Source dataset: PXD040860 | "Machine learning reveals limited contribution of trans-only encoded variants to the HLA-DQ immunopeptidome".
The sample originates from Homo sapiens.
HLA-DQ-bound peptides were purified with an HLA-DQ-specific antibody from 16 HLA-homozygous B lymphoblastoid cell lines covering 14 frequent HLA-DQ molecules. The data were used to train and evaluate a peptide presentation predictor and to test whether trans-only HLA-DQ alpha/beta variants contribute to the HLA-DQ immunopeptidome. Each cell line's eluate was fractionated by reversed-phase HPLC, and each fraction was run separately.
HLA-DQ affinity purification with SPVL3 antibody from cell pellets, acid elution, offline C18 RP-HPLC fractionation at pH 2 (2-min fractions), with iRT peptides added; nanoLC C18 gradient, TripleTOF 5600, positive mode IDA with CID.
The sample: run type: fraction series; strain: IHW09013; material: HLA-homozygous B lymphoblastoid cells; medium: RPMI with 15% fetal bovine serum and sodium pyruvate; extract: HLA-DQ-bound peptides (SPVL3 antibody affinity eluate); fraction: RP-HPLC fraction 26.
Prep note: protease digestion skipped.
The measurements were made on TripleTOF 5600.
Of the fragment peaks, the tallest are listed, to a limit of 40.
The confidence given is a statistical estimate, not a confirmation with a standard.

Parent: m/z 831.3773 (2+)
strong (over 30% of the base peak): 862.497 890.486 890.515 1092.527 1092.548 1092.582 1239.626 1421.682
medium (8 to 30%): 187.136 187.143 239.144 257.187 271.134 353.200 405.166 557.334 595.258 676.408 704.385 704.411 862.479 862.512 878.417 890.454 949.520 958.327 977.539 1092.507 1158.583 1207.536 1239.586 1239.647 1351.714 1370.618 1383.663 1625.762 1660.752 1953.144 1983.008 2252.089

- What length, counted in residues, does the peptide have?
  14 residues.

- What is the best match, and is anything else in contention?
  1. TLVRSFWSDM[Oxidation]MDSA - good, 85%
2. TLVRSFWSDMM[Oxidation]DSA - speculative, 10%
Too few site-determining ions to place the modification firmly.

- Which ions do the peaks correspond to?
  1092.548 = b9; 890.486 = b7; 862.497 = a7; 977.539 = b8; 1370.618 = b11; 187.143 = a2; 676.408 = a6; 557.334 = b5; 704.411 = b6; 1239.586 = b10; 958.327 = y8; 949.520 = a8

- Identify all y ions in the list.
  y8.

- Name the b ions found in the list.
  b5, b6, b7, b8, b9, b10 and b11.